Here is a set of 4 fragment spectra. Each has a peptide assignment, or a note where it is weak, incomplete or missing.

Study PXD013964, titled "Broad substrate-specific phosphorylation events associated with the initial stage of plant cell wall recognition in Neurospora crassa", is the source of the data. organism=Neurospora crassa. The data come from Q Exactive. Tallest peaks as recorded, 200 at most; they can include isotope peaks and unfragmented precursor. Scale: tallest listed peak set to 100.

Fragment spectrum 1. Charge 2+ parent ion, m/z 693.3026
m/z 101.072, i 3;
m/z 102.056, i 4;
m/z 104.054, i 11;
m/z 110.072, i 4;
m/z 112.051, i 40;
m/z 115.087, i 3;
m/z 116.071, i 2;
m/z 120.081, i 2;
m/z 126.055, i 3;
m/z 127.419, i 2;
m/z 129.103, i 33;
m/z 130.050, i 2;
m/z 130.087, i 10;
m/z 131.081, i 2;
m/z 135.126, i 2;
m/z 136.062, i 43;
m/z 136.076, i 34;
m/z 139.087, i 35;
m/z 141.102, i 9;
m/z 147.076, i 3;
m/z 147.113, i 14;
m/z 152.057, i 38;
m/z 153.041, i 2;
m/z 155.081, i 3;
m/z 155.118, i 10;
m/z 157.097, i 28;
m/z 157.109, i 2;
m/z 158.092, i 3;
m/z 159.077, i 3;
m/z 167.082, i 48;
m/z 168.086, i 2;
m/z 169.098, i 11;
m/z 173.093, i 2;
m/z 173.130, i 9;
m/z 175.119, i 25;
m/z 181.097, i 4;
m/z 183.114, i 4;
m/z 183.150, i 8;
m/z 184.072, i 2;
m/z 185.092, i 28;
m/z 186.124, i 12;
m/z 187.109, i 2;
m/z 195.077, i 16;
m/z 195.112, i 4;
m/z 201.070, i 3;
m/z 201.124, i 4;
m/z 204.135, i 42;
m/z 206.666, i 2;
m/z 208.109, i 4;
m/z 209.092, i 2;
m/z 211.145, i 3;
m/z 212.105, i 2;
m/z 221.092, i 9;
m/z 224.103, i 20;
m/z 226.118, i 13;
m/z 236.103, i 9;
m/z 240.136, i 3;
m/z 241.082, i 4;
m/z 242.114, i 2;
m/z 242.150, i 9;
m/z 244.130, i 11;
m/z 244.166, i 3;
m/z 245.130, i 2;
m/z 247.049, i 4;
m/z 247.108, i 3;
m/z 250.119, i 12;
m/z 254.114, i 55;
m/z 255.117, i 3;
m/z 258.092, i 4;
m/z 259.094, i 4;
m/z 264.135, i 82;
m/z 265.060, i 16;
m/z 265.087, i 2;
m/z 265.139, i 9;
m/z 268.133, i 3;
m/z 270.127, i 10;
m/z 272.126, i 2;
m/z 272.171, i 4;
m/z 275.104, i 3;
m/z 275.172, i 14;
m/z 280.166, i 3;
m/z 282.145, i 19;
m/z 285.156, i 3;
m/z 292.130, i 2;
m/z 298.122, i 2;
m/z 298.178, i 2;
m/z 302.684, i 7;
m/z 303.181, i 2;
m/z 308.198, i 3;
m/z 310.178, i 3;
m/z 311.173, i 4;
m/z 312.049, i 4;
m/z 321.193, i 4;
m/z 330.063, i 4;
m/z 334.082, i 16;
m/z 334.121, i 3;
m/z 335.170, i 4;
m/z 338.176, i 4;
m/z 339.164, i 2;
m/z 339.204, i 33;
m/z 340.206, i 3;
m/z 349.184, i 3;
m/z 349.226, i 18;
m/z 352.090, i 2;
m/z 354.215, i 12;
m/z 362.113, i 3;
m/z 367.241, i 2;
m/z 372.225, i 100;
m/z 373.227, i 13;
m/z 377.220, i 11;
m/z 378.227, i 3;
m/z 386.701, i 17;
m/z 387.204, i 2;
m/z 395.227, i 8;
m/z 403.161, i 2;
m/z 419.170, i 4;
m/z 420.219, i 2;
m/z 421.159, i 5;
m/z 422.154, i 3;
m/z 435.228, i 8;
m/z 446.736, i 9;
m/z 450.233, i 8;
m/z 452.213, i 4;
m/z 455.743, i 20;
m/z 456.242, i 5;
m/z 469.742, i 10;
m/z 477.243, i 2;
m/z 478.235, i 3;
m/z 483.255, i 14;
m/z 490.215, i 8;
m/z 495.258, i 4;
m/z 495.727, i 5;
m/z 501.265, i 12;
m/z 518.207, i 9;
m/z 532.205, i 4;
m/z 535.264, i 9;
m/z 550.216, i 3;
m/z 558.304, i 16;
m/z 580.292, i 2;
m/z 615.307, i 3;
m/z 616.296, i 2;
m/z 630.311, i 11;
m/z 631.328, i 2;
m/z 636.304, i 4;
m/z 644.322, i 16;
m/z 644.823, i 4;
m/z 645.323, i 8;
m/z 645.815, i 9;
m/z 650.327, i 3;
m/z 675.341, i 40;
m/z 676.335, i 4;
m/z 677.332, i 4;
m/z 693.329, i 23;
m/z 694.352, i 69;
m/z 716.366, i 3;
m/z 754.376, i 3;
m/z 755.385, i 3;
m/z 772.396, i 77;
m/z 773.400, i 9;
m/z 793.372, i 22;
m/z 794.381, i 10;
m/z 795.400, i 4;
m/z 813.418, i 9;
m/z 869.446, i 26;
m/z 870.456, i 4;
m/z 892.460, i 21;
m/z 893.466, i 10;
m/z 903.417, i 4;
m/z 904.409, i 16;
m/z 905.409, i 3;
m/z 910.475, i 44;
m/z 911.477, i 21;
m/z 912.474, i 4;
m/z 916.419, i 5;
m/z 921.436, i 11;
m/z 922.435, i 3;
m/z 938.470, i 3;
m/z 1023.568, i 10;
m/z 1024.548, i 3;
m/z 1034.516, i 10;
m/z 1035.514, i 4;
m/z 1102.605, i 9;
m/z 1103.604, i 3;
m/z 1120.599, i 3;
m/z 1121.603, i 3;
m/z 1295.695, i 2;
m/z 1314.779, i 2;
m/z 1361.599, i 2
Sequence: S(+79.97)PSIQYEEPAGK
Match probability: 95%
Other possibilities: SPS(+79.97)IQYEEPAGK (prob. 5%)
Fragment ions under the best match: [(372.23, "y4+"), (254.11, "b3-H3PO4+"), (167.08, "b2-H3PO4+"), (204.14, "y2+"), (136.08, "immonium Y"), (129.10, "y1-H2O+"), (793.37, "y7+"), (265.06, "b2+"), (904.41, "y8-NH3+"), (644.32, "precursor-H3PO4++"), (334.08, "b3-H2O+"), (483.26, "y5-H2O+"), (275.17, "y3+"), (147.11, "y1+"), (226.12, "int. PAG"), (373.23, "y4+ iso1"), (186.12, "y2-H2O+"), (501.27, "y5+"), (354.22, "y4-H2O+"), (630.31, "y6+"), (921.44, "y8+"), (130.09, "y1-NH3+"), (794.38, "y7+ iso1"), (1034.52, "y9+"), (495.26, "b5-H3PO4+"), (452.21, "y8-H2O++"), (102.06, "immonium E"), (644.82, "precursor-H3PO4++ iso1"), (903.42, "y8-H2O+"), (247.05, "b2-H2O+"), (1035.51, "y9+ iso1"), (422.15, "int. YEE"), (101.07, "immonium Q"), (280.17, "int. PSI-H2O"), (255.12, "b3-H3PO4+ iso1"), (905.41, "y8-NH3+ iso1"), (922.44, "y8+ iso1"), (550.22, "int. QYEE"), (352.09, "b3+"), (298.18, "int. PSI"), (187.11, "y2-NH3+"), (168.09, "b2-H3PO4+ iso1")]

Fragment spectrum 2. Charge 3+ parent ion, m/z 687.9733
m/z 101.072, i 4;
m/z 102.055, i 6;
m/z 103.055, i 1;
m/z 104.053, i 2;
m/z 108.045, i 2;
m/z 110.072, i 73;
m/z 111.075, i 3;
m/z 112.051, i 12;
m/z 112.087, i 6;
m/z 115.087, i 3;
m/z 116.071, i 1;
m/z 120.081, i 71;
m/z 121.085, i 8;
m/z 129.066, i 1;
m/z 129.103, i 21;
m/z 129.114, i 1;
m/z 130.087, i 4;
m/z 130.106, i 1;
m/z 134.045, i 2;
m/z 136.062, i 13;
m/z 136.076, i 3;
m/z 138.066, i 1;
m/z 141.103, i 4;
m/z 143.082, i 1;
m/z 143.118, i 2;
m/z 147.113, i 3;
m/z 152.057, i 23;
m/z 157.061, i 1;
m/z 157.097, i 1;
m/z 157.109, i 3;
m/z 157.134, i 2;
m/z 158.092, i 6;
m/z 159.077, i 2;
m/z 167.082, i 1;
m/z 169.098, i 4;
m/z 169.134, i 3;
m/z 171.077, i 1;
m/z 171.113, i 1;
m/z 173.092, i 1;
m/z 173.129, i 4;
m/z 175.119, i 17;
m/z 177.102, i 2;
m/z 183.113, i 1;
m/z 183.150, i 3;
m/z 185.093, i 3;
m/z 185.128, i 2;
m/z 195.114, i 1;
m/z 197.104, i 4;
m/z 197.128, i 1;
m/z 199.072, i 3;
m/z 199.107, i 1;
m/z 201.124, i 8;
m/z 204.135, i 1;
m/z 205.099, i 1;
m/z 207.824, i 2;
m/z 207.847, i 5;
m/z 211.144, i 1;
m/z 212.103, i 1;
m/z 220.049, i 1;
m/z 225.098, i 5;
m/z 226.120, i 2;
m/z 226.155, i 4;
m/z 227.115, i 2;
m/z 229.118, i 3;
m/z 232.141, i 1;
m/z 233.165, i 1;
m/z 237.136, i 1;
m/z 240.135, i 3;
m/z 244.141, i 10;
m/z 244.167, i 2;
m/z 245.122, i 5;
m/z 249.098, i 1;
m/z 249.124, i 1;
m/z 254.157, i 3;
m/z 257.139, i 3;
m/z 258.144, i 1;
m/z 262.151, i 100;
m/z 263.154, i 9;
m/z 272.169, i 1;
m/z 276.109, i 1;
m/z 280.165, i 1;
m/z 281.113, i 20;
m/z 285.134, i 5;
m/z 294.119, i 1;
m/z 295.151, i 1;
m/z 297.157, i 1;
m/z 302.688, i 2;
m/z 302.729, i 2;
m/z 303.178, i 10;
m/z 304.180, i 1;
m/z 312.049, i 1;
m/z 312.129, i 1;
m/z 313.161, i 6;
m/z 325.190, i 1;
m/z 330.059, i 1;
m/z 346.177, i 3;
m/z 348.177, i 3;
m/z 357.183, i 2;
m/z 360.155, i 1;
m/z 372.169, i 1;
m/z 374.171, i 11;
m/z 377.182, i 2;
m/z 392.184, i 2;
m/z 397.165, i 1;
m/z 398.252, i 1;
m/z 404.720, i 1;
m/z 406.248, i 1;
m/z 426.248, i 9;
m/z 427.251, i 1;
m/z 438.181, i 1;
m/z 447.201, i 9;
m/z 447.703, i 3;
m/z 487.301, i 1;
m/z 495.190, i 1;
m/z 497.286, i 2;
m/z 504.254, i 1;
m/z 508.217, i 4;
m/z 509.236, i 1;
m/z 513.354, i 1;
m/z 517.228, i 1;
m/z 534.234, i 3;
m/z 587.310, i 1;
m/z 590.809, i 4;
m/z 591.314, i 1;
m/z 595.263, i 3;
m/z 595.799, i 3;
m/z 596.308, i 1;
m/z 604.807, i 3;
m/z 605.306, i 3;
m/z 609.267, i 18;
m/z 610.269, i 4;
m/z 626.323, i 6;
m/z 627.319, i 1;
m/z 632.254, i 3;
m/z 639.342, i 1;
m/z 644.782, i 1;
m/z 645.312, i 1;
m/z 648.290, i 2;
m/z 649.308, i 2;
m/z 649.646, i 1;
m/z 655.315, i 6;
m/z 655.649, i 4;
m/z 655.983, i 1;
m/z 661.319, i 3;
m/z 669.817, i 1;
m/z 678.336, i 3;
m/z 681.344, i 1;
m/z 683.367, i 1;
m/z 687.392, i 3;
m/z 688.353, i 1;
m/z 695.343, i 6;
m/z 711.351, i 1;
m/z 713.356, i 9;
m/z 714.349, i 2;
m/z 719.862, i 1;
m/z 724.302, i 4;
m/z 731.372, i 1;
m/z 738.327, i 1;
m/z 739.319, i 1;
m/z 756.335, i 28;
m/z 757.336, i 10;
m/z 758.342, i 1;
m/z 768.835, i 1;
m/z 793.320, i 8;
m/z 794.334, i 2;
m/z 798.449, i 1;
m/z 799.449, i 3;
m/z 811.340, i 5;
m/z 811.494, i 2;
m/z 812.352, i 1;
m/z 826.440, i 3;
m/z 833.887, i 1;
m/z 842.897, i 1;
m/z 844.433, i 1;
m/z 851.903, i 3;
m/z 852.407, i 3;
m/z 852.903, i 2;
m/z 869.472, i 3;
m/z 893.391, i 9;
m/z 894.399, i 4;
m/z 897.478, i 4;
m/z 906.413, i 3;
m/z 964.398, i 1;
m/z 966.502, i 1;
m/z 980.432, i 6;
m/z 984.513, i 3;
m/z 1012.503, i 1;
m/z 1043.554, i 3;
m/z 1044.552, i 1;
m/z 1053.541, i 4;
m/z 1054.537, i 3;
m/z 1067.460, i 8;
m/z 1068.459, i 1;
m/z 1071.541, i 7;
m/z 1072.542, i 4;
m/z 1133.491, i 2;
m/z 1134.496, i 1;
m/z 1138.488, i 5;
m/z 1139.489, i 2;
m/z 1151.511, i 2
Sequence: RSS(+79.97)IAESLASSHFTMDSR
Match probability: 75%
Other possibilities: RS(+79.97)SIAESLASSHFTMDSR (prob. 25%)
Fragment ions under the best match: [(262.15, "y2+"), (110.07, "immonium H"), (120.08, "immonium F"), (756.34, "y6+"), (609.27, "y5+"), (175.12, "y1+"), (757.34, "y6+ iso1"), (244.14, "b2+"), (426.25, "b4-H3PO4+"), (263.15, "y2+ iso1"), (713.36, "b7-H3PO4+"), (447.20, "y7++"), (893.39, "y7+"), (201.12, "int. SL"), (121.09, "immonium F iso1"), (1067.46, "y9+"), (793.32, "b7-H2O+"), (1071.54, "b11-H3PO4+"), (158.09, "y1-NH3+"), (313.16, "b3-H3PO4+"), (102.06, "immonium E"), (655.32, "precursor-H3PO4+++"), (980.43, "y8+"), (112.09, "immonium R-NH3"), (626.32, "b6-H3PO4+"), (225.10, "int. SH"), (811.34, "b7+"), (285.13, "int. HF"), (245.12, "y2-NH3+"), (1138.49, "y10+"), (610.27, "y5+ iso1"), (197.10, "int. SH-CO"), (724.30, "b6+"), (173.13, "int. SL-CO"), (897.48, "b9-H3PO4+"), (508.22, "y4+"), (1072.54, "b11-H3PO4+ iso1"), (655.65, "precursor-H3PO4+++ iso1"), (894.40, "y7+ iso1"), (852.41, "b16-H3PO4++ iso1"), (111.08, "immonium H iso1"), (257.14, "int. HF-CO"), (906.41, "b8-H2O+"), (595.26, "b5+"), (678.34, "b13-H3PO4++"), (157.11, "y1-H2O+"), (534.23, "y9++"), (851.90, "b16-H3PO4++"), (605.31, "b12-H3PO4++ iso1"), (826.44, "b8-H3PO4+"), (984.51, "b10-H3PO4+"), (604.81, "b12-H3PO4++"), (447.70, "y7++ iso1"), (714.35, "b7-H3PO4+ iso1"), (497.29, "b5-H3PO4+"), (104.05, "immonium M"), (227.12, "b2-NH3+"), (794.33, "b7-H2O+ iso1"), (157.13, "int. IA-CO"), (357.18, "b7-H3PO4++"), (1139.49, "y10+ iso1"), (1151.51, "b11-H2O+"), (159.08, "int. AS"), (377.18, "y3+"), (852.90, "b16-H3PO4++ iso2"), (185.13, "int. IA"), (312.13, "int. SSH"), (258.14, "int. HF-CO iso1"), (655.98, "precursor-H3PO4+++ iso2"), (183.11, "int. SL-H2O"), (129.11, "a1+"), (427.25, "b4-H3PO4+ iso1"), (397.17, "b7-H2O++"), (1068.46, "y9+ iso1"), (812.35, "b7+ iso1"), (249.12, "int. FT"), (758.34, "y6+ iso2"), (360.16, "y3-NH3+"), (372.17, "int. SHF"), (669.82, "y12++"), (738.33, "y6-H2O+"), (517.23, "int. HFTM"), (644.78, "b12-H2O++"), (627.32, "b6-H3PO4+ iso1"), (294.12, "int. SSH-H2O"), (495.19, "int. FTMD")]

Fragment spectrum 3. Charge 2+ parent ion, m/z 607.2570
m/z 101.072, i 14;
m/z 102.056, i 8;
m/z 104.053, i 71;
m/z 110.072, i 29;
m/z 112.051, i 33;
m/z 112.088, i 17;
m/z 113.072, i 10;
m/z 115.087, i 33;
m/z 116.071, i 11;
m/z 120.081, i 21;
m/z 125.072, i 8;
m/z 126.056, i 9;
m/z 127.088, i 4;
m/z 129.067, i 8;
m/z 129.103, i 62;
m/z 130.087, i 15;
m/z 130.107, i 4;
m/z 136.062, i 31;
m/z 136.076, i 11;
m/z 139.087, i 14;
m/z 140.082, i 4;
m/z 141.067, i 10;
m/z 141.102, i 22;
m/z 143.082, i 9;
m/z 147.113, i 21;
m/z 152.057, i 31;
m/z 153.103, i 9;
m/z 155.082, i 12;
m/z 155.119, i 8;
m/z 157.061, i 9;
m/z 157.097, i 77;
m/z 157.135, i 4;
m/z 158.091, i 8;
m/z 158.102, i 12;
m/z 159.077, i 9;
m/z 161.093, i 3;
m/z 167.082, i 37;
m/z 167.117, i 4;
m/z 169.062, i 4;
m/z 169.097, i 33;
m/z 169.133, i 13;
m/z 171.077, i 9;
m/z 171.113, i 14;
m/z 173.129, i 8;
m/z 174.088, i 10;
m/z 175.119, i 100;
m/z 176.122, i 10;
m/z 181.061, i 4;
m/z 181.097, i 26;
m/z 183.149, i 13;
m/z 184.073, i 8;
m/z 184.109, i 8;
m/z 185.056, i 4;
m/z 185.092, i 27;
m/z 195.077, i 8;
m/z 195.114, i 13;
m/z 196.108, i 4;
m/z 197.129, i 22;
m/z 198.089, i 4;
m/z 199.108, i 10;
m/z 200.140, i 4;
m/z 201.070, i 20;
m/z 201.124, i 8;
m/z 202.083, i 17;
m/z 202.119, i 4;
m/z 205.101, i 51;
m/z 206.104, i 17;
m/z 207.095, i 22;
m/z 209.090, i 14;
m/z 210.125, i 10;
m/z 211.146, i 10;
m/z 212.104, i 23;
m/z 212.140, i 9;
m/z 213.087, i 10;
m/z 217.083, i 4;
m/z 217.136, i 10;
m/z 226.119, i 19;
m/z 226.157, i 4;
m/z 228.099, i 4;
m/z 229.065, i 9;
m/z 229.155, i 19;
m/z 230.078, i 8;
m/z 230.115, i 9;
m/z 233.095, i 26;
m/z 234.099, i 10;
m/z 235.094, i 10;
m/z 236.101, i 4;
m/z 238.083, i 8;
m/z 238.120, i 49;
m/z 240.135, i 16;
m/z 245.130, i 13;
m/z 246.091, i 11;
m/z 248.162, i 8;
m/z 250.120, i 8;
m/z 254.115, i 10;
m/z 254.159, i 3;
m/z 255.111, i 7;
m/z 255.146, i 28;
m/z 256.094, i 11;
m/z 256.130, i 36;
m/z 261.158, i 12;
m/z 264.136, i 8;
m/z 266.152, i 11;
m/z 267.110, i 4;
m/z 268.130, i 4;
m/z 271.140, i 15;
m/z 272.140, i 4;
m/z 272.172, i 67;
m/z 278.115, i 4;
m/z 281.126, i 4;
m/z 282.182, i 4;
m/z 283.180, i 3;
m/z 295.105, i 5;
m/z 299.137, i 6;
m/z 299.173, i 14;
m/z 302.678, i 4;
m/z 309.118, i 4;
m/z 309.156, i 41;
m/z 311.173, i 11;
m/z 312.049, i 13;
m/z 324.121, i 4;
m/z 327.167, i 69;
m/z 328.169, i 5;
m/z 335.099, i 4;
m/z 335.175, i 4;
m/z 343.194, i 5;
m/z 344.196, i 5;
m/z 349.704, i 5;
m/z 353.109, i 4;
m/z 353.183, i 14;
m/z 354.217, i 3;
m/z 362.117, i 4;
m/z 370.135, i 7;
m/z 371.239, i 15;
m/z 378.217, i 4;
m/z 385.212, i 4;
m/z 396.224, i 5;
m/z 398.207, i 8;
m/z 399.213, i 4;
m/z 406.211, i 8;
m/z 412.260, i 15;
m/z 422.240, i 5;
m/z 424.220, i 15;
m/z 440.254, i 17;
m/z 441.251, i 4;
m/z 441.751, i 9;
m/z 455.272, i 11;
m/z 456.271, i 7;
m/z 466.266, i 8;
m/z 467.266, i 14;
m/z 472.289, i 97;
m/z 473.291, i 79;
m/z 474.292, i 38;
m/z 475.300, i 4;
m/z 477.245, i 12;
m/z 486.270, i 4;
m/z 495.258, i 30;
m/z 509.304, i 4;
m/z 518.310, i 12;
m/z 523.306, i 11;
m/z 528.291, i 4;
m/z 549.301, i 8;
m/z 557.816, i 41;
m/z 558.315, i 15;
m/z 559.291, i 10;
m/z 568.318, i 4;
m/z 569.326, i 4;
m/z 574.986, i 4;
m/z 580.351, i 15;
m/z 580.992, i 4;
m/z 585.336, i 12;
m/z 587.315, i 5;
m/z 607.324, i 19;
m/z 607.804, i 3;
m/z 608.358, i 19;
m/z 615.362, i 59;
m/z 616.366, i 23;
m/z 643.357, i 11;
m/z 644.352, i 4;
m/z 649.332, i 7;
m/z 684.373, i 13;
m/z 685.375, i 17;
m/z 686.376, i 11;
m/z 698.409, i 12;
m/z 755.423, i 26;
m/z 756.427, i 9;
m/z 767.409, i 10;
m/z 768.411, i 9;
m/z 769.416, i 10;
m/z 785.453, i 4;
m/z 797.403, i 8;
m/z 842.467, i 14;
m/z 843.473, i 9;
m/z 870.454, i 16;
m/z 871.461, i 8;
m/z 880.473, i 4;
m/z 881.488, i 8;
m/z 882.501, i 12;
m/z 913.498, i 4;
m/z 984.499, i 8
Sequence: MNDGT(+79.97)PFVPR
Match probability: 99%
Fragment ions: [(175.12, "y1+"), (104.05, "immonium M"), (272.17, "y2+"), (615.36, "y5+"), (255.15, "y2-NH3+"), (755.42, "y7-H3PO4+"), (616.37, "y5+ iso1"), (120.08, "immonium F"), (112.09, "immonium R-NH3"), (870.45, "y8-H3PO4+"), (371.24, "y3+"), (518.31, "y4+"), (246.09, "b2+"), (176.12, "y1+ iso1"), (756.43, "y7-H3PO4+ iso1"), (229.07, "b2-NH3+"), (871.46, "y8-H3PO4+ iso1"), (984.50, "y9-H3PO4+"), (158.09, "y1-NH3+"), (349.70, "y6-H3PO4++"), (344.20, "int. PFV"), (441.25, "int. PFVP"), (378.22, "y7-H3PO4++"), (254.16, "y2-H2O+"), (354.22, "y3-NH3+")]

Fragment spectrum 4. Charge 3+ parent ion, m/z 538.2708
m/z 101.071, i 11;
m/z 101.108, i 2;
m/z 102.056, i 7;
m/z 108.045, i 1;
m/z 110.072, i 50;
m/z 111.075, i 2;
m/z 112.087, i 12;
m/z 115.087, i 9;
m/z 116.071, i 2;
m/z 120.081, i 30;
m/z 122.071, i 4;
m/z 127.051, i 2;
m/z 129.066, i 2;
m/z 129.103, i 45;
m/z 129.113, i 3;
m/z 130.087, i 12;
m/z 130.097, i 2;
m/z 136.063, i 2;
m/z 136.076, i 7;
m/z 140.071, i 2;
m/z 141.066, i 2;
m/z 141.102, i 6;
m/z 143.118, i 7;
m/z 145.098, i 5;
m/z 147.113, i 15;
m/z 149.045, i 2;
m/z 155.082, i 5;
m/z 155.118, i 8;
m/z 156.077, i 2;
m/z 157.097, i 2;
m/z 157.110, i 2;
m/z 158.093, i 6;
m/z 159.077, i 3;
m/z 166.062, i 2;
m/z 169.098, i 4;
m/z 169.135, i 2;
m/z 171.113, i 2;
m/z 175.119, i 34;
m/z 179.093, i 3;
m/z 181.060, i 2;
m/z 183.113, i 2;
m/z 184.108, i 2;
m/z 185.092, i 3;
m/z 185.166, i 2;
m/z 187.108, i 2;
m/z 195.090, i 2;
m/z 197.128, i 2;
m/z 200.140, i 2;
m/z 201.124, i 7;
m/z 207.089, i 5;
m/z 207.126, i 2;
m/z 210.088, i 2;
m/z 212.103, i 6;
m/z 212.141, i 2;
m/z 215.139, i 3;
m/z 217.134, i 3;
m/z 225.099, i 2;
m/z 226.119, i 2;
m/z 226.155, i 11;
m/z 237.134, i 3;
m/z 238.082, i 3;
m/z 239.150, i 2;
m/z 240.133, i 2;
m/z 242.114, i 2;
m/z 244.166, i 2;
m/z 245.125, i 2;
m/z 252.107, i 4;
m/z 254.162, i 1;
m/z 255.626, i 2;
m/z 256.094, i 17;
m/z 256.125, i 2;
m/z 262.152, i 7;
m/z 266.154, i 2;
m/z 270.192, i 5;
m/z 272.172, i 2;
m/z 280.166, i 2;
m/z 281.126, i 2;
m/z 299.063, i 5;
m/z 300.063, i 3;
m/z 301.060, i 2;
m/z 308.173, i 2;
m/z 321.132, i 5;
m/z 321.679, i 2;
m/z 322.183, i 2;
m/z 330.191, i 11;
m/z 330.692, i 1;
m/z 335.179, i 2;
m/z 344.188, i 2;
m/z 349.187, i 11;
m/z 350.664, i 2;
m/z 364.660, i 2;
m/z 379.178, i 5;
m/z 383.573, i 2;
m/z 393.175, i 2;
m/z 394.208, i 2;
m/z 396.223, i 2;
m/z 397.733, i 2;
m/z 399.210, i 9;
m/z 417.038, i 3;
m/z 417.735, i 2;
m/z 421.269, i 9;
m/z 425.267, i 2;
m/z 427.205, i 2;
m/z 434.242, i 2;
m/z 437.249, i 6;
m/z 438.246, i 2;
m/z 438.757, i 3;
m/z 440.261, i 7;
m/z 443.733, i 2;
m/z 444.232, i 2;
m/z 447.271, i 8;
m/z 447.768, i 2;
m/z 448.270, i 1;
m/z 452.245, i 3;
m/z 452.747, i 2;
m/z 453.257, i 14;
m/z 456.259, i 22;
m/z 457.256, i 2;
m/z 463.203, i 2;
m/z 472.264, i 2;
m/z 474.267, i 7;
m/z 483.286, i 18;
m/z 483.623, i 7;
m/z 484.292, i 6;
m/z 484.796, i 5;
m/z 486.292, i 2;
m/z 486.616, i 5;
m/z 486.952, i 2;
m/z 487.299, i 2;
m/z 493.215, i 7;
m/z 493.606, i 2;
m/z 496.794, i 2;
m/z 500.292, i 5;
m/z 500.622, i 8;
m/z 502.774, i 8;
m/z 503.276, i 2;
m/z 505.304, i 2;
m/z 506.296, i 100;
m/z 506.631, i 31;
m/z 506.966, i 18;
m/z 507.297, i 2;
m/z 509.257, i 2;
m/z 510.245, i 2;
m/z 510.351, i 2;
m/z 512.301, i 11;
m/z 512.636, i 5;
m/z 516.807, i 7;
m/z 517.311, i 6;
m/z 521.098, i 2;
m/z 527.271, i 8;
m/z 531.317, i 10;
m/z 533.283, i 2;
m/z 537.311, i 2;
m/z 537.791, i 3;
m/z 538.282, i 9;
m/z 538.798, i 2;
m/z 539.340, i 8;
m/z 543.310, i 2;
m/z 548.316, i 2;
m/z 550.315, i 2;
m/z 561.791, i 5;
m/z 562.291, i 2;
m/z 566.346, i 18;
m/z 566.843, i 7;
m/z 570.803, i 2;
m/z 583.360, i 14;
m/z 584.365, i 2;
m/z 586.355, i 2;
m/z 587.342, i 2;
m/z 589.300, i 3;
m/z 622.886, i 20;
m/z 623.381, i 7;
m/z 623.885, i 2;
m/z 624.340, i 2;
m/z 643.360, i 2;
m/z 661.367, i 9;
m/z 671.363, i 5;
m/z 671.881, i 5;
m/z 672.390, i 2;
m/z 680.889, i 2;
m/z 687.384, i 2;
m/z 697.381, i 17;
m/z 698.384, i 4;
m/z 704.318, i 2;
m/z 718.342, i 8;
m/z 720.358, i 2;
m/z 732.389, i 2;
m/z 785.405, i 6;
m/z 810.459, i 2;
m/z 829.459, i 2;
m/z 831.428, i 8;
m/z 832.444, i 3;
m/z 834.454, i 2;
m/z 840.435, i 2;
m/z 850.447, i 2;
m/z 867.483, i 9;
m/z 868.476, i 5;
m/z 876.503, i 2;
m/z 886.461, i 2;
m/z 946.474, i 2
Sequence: QTS(+79.97)IVHGIGIQHSR
Match probability: 80%
Other possibilities: QT(+79.97)SIVHGIGIQHSR (prob. 20%)
Fragment ions under the best match: [(110.07, "immonium H"), (175.12, "y1+"), (697.38, "y6+"), (112.09, "immonium R-NH3"), (101.07, "a1+"), (349.19, "y6++"), (867.48, "y8+"), (399.21, "y3+"), (527.27, "y4+"), (502.77, "y9++"), (262.15, "y2+"), (158.09, "y1-NH3+"), (212.10, "b2-H2O+"), (868.48, "y8+ iso1"), (698.38, "y6+ iso1"), (129.11, "immonium R"), (255.63, "y4-NH3++"), (643.36, "y12-H3PO4++"), (393.18, "b7-H2O++"), (510.25, "y4-NH3+"), (364.66, "b6-H2O++"), (157.11, "y1-H2O+"), (245.13, "y2-NH3+"), (438.25, "b9-H3PO4++"), (810.46, "y7+"), (308.17, "int. HGI"), (850.45, "y8-NH3+"), (434.24, "y8++"), (503.28, "y9++ iso1"), (256.13, "y4-NH3++ iso1"), (111.08, "immonium H iso1"), (509.26, "y4-H2O+")]